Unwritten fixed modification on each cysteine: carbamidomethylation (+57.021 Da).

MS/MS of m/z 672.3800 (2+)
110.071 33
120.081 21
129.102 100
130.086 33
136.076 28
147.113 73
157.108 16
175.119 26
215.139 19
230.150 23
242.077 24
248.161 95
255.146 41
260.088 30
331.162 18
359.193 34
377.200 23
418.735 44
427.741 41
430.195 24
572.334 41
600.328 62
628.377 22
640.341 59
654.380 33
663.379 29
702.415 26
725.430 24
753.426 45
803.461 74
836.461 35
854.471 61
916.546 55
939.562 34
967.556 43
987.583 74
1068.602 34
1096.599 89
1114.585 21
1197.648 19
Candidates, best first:
1. RSPEAVITIETK	very high
Modified residues: none | Monoisotopic mass: 1342.7456 Da | Matched intensity: 59% | Protein: Pur operon repressor (purR, A0A857DEY4) | Protein positions: 127-138 | Taxon: Dehalobacter restrictus | Order not shown by the fragments: R1-V6
Fragment assignments: {"147.113": "y1+", "248.161": "y2+", "377.200": "y3+", "640.341": "b6+", "753.426": "b7+", "854.471": "b8+", "427.741": "b8++", "967.556": "b9+", "1096.599": "b10+", "1197.648": "b11+", "129.102": "y1-H2O+", "130.086": "y1-NH3+", "230.150": "y2-H2O+", "359.193": "y3-H2O+", "836.461": "b8-H2O+", "418.735": "b8-H2O++", "725.430": "a7+", "939.562": "a9+", "1068.602": "a10+", "663.379": "precursor-H2O++", "215.139": "internal IT"}

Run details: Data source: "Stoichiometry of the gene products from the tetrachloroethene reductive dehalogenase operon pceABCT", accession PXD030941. The origin of the sample is Dehalobacter restrictus. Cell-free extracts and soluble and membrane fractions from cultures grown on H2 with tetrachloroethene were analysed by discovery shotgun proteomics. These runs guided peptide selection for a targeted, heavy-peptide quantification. Sonication lysis, ultracentrifugation into soluble and membrane fractions, RapiGest, reduction/alkylation, Trypsin/LysC digestion, C18 stage tip; nanoLC C18 150 min gradient on Orbitrap Exploris 480, DDA top10 HCD. Digest: trypsin. MS2 spectra: HCD, acquired on Orbitrap Exploris 480.